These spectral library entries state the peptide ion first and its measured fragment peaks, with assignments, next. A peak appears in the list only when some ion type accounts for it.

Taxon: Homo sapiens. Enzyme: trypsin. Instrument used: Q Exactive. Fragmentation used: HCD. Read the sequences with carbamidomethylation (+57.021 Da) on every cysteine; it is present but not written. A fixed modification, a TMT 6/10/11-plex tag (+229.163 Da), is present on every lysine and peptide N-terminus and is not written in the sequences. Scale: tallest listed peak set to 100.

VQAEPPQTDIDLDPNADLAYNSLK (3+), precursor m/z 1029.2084
657.378/100.0 <b(4)>
853.500/27.9 <y(5)>
376.276/26.0 <y(1)>
230.171/23.4 <tag ion>
457.298/21.7 <b(2)>
539.247/20.1 <PPQTD internal>
398.167/18.8 <DPNA internal>
1434.778/18.1 <y(11)>
924.537/17.5 <y(6)>
690.437/17.2 <y(4)>
528.336/16.8 <b(3)>
576.391/16.6 <y(3)>
629.383/16.0 <a(4)>
212.103/11.5 <PN internal>
489.361/11.1 <y(2)>
283.141/10.9 <PNA internal>
1037.618/9.9 <y(7)>
754.429/9.1 <b(5)>
329.239/8.7 <b(1)>
1195.615/8.5 <b(9)>
136.076/8.0 <imm Y>
979.546/8.0 <b(7)>
1651.827/7.4 <b(13)>
1423.730/6.6 <b(11)>
1152.646/6.3 <y(8)>
323.172/5.8 <PPQ internal>
511.252/5.7 <PNADL internal>
201.124/5.6 <SL internal>
442.193/5.2 <PQTD internal>
301.244/5.0 <a(1)>
226.119/4.9 <PQ internal>
344.146/4.8 <DID internal>
1417.756/4.2 <y(11)-NH3>
500.342/4.2 <a(3)>
229.118/4.0 <DI internal>
673.408/2.2 <y(4)-NH3>
184.108/2.1 <PN-CO internal>
652.335/2.1 <PPQTDI internal>
300.156/1.9 <ADL internal>
582.292/1.7 <PNADLA internal>
Chance of being right: 99%